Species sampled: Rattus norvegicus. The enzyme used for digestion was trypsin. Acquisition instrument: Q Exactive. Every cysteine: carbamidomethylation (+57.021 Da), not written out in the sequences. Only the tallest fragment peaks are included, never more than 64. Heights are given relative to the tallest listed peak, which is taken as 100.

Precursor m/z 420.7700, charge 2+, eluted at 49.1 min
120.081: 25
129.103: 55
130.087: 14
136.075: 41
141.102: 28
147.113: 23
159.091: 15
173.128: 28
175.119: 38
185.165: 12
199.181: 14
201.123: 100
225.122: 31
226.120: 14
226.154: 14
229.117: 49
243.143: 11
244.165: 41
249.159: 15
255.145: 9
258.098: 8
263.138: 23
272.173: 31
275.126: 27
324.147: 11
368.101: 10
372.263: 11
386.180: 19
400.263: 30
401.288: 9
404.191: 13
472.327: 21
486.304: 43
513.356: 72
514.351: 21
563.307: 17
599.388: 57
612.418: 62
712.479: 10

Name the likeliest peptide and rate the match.
DLVLKPR (0.98)

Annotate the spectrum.
175.12 is y1 +R; 272.17 is y2 +P; 400.26 is y3 +K; 513.36 is y4 +L; 612.42 is y5 +V; 229.12 is b2 +DL; 255.15 is y2-NH3; 201.12 is a2

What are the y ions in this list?
y1, y2, y3, y4 and y5.